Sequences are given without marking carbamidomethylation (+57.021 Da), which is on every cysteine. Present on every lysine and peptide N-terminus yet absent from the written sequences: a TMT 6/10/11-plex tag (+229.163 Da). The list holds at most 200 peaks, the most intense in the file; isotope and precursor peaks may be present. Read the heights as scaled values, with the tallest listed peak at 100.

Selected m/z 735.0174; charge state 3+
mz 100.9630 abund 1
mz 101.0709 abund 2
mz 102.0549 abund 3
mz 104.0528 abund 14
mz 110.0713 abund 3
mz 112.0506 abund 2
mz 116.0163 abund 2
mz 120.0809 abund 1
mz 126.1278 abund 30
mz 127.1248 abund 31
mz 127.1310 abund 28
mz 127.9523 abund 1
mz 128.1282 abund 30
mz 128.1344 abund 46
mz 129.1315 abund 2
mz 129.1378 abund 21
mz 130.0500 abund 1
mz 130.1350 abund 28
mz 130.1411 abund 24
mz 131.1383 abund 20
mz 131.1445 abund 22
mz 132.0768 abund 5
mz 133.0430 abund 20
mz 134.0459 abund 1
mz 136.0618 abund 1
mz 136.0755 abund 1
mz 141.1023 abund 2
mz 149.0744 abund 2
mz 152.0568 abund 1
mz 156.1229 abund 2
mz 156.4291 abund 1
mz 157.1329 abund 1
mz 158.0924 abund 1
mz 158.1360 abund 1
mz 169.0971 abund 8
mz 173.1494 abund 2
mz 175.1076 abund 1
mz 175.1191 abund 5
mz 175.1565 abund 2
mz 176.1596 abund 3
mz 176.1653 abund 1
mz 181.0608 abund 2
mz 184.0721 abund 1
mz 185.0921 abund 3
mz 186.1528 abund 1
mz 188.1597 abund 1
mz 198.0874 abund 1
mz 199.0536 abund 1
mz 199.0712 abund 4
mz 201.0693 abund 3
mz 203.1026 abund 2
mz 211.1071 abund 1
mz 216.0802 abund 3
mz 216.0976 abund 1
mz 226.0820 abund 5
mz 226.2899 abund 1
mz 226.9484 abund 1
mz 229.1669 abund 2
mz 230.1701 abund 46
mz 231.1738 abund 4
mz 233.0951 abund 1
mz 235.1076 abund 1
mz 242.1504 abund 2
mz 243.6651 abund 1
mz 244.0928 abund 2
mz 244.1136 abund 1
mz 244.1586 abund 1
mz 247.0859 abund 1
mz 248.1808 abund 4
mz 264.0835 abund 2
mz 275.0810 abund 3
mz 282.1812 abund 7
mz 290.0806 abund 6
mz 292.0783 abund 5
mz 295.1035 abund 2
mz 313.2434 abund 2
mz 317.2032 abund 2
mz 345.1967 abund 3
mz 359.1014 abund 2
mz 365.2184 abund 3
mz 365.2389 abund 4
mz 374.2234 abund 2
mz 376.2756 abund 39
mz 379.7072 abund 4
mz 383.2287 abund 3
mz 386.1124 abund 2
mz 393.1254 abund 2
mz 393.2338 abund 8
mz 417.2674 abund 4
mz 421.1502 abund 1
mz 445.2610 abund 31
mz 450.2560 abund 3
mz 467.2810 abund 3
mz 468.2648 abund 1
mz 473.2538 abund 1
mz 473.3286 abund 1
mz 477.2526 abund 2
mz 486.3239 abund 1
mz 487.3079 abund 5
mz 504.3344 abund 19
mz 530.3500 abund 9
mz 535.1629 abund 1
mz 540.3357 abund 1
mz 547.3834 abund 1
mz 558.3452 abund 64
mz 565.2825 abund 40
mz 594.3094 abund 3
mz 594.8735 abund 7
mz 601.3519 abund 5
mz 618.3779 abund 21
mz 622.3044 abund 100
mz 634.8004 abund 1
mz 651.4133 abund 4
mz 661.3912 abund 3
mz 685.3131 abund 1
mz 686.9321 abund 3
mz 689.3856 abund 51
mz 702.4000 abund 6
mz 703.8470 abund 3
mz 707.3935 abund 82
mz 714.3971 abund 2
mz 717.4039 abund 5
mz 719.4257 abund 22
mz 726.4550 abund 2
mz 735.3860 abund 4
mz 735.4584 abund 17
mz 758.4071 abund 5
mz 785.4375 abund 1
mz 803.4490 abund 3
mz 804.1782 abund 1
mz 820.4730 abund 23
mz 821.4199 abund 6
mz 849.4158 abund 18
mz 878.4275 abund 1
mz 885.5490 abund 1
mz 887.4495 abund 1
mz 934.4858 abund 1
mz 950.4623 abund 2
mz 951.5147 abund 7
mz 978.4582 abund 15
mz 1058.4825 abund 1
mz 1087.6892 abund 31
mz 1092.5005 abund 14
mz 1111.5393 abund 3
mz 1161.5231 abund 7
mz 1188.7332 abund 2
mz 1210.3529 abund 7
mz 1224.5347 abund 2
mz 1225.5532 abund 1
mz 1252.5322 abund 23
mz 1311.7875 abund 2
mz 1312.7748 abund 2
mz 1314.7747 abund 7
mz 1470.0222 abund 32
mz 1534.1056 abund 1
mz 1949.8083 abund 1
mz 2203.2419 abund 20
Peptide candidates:
1) SGAIMCENCMTTNQK - 0.99
Calculated mass: 2202.0307 Da; Mass error: -0.2 ppm; Share of listed intensity explained: 58%; Bond coverage: 14 of 14; Taxon: Homo sapiens
Fragment assignments: 376.2756 = y(1), 504.3344 = y(2), 618.3779 = y(3), 719.4257 = y(4), 820.4730 = y(5), 951.5147 = y(6), 1111.5393 = y(7), 317.2032 = b(1), 374.2234 = b(2), 445.2610 = b(3), 558.3452 = b(4), 689.3856 = b(5), 849.4158 = b(6), 978.4582 = b(7), 1092.5005 = b(8), 1252.5322 = b(9), 486.3239 = y(2)-H2O, 487.3079 = y(2)-NH3, 244.1586 = y(2)-NH3²⁺, 601.3519 = y(3)-NH3, 702.4000 = y(4)-NH3, 803.4490 = y(5)-NH3, 934.4858 = y(6)-NH3, 540.3357 = b(4)-H2O, 417.2674 = a(3), 530.3500 = a(4), 661.3912 = a(5), 821.4199 = a(6), 950.4623 = a(7), 1224.5347 = a(9), 242.1504 = int. GAI, 393.1254 = int. CMT, 535.1629 = int. MCEN, 101.0709 = Q immonium, 102.0549 = E immonium, 104.0528 = M immonium, 133.0430 = C(cam) immonium, 230.1701 = tag ion, 126.1278 = reporter, 127.1248 = reporter, 127.1310 = reporter, 128.1282 = reporter, 128.1344 = reporter, 129.1315 = reporter, 129.1378 = reporter, 130.1350 = reporter, 130.1411 = reporter, 131.1383 = reporter, 131.1445 = reporter, 134.0459 = C(cam) immonium 13C, 231.1738 = tag ion 13C

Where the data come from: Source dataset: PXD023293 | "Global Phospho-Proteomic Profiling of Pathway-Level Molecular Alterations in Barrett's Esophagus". Organism of origin: Homo sapiens. The sample: material: esophageal biopsy; multiplexed: Barrett's esophagus, paired adjacent normal and non-Barrett's control biopsies. Digestion was done with trypsin. The instrument in this experiment was Q Exactive HF-X. Note that fragments of known charge are reported as if singly charged.